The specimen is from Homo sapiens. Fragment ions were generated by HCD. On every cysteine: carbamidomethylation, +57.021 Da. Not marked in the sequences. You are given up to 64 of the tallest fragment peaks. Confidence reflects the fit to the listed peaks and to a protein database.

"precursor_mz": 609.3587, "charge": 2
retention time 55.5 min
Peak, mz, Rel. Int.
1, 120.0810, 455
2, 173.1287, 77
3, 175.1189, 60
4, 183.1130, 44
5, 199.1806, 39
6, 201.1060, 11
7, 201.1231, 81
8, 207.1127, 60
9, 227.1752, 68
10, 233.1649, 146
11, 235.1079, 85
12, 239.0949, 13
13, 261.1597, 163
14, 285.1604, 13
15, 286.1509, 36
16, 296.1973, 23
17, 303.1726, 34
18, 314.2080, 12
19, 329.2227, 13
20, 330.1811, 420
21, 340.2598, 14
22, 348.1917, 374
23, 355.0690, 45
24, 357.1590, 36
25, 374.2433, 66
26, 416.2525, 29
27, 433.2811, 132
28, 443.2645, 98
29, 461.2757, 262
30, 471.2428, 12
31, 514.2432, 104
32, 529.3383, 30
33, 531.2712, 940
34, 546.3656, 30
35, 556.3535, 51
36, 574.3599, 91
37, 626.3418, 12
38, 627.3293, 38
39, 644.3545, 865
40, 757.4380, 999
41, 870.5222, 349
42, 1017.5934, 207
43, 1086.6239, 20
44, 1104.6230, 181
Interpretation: ISFLILPMQR (confidence 0.85); alternatively LSFLILPMQR (confidence 0.15)
These differ only by I and L, which have the same mass.
Chemical formula: C57H96N14O13S | Mass error: +2.2 ppm | Matched intensity: 96% | Residues whose order the peaks leave open: P7-Q9
Fragment annotation, assuming the first:
  120.0810 immonium F
  173.1287 a2
  175.1189 y1
  183.1130 b2-H2O
  199.1806 int(LI-CO)
  201.1231 b2
  207.1127 int(SF-CO)
  227.1752 int(LI)
  233.1649 int(FL-CO)
  235.1079 int(SF)
  261.1597 int(FL)
  286.1509 y2-NH3
  330.1811 b3-H2O
  340.2598 int(LIL)
  348.1917 b3
  357.1590 int(PMQ)
  374.2433 int(FLI)
  433.2811 a4
  443.2645 b4-H2O
  461.2757 b4
  514.2432 y4-NH3
  531.2712 y4
  546.3656 a5
  556.3535 b5-H2O
  574.3599 b5
  627.3293 y5-NH3
  644.3545 y5
  757.4380 y6
  870.5222 y7
  1017.5934 y8
  1104.6230 y9